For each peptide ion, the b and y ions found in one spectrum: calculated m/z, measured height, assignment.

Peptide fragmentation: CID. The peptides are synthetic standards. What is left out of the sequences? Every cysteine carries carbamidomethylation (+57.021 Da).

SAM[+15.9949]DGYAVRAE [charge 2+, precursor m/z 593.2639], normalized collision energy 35
219.0975 10 y2
306.1118 2 b3
375.1987 100 y3
421.1388 12 b4
440.7116 4 y8(2+)
474.2671 52 y4
478.1602 10 b5
484.2187 22 b9(2+)
514.2293 79 y9(2+)
519.7373 32 b10(2+)
545.3042 75 y5
549.7479 11 y10(2+)
641.2236 28 b6
708.3675 19 y6
712.2607 20 b7
765.3890 31 y7
811.3291 54 b8
880.4159 35 y8
967.4302 29 b9
1027.4513 6 y9
1038.4673 6 b10

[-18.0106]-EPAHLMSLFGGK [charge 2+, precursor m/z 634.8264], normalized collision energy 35
204.1343 3 y2
209.0921 6 b2
261.1557 17 y3
408.2242 25 y4
417.1881 59 b4
495.2655 36 y9(2+)
521.3082 11 y5
530.2722 79 b5
608.3402 49 y6
661.3126 28 b6
739.3807 100 y7
748.3447 7 b7
852.4648 82 y8
861.4287 8 b8
989.5237 2 y9
1008.4971 17 b9
1060.5608 5 y10
1065.5186 8 b10
1122.5400 8 b11

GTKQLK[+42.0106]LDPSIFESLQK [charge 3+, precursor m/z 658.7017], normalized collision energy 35
275.1714 2 y2
349.7134 6 b6(2+)
376.2029 2 y6(2+)
388.2554 3 y3
406.2554 8 b7(2+)
415.2299 3 b4
432.7449 3 y7(2+)
463.7689 53 b8(2+)
475.2875 11 y4
476.2609 3 y8(2+)
512.2953 7 b9(2+)
524.7873 100 y9(2+)
528.3140 8 b5
555.8113 9 b10(2+)
582.3008 10 y10(2+)
604.3301 19 y5
612.3533 20 b11(2+)
638.8428 6 y11(2+)
685.8876 12 b12(2+)
698.4196 16 b6
723.8956 10 y12(2+)
750.4089 11 b13(2+)
751.3985 56 y6
780.4376 2 y13(2+)
793.9249 2 b14(2+)
811.5036 14 b7
844.4669 2 y14(2+)
850.4669 6 b15(2+)
864.4825 12 y7
908.5144 5 y15(2+)
914.4962 21 b16(2+)
926.5306 66 b8
951.5146 7 y8
1048.5674 35 y9
1110.6154 2 b10
1163.5942 8 y10
1276.6783 2 y11

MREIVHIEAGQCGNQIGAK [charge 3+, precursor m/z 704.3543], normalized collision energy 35
275.1714 19 y3
288.1489 2 b2
383.7051 80 b6(2+)
388.2554 12 y4
417.1915 4 b3
424.2082 2 y8(2+)
440.2471 39 b7(2+)
488.2375 3 y9(2+)
504.7684 100 b8(2+)
516.3140 7 y5
530.2755 9 b4
540.2869 67 b9(2+)
552.2667 7 y11(2+)
568.7977 21 b10(2+)
616.7880 4 y12(2+)
629.3439 47 b5
630.3569 24 y6
632.8270 53 b11(2+)
673.3301 23 y13(2+)
687.3784 43 y7
712.8423 5 b12(2+)
741.8596 19 y14(2+)
766.4028 59 b6
791.3937 3 y15(2+)
798.3745 13 b14(2+)
847.4091 47 y8
847.9358 29 y16(2+)
862.4038 42 b15(2+)
879.4869 15 b7
912.4571 6 y17(2+)
918.9458 58 b16(2+)
947.4565 19 b17(2+)
975.4677 12 y9
982.9751 29 b18(2+)
1008.5295 8 b8
1032.4891 48 y10
1079.5667 5 b9
1103.5262 46 y11
1136.5881 4 b10
1232.5688 31 y12
1264.6466 3 b11
1345.6528 7 y13

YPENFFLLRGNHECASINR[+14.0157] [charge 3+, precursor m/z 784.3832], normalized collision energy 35
261.1234 3 b2
390.1660 6 b3
416.2616 5 y3
432.2056 6 y7(2+)
500.7351 6 y8(2+)
503.2936 6 y4
504.2089 10 b4
574.3307 11 y5
586.2673 8 y10(2+)
590.8111 10 b9(2+)
619.3218 8 b10(2+)
651.2773 18 b5
664.3178 23 y11(2+)
676.3433 11 b11(2+)
720.8599 35 y12(2+)
734.3614 34 y6
744.8727 15 b12(2+)
777.4019 16 y13(2+)
798.3457 3 b6
809.3940 24 b13(2+)
850.9361 84 y14(2+)
863.4040 21 y7
889.4094 3 b14(2+)
911.4298 8 b7
924.9279 63 b15(2+)
968.4440 8 b16(2+)
981.4918 74 y16(2+)
1000.4629 6 y8
1024.5138 3 b8
1046.0131 100 y17(2+)
1082.0074 6 b18(2+)
1094.5394 21 y18(2+)
1114.5059 3 y9
1171.5272 5 y10
1180.6150 3 b9
1351.6793 8 b11

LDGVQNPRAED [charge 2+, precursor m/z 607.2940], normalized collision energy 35
229.1183 9 b2
263.0874 2 y2
286.1397 12 b3
334.1245 3 y3
351.1643 2 y6(2+)
385.2082 24 b4
415.1936 9 y7(2+)
440.7354 3 b8(2+)
464.7278 6 y8(2+)
476.2540 7 b9(2+)
490.2256 10 y4
493.2385 19 y9(2+)
513.2667 25 b5
540.7753 44 b10(2+)
550.7520 24 y10(2+)
587.2784 88 y5
627.3097 21 b6
701.3213 80 y6
724.3624 4 b7
829.3799 100 y7
880.4636 6 b8
928.4483 5 y8
951.5007 6 b9
985.4697 20 y9
1080.5432 2 b10
1100.4967 4 y10

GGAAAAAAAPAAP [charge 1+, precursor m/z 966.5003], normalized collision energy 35
426.2347 8 y5
470.2358 3 b7
497.2718 4 y6
541.2729 14 b8
612.3100 3 b9
709.3628 14 b10
780.3999 100 b11
781.4203 5 y10

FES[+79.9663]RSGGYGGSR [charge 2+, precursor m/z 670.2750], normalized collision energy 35
262.1510 5 y2
277.1183 2 b2
319.1725 5 y3
376.1939 10 y4
444.1166 13 b3
448.7203 70 y9(2+)
482.6817 4 b8(2+)
532.2195 100 y10(2+)
539.2573 9 y5
539.7031 3 b10(2+)
583.2191 6 b11(2+)
596.2787 10 y6
600.2178 12 b4
653.3002 26 y7
687.2498 3 b5
740.3322 14 y8
744.2712 4 b6
801.2927 1 b7
964.3560 6 b8
1021.3775 4 b9
1063.4316 1 y10
1078.3989 4 b10
1165.4310 2 b11
1192.4742 2 y11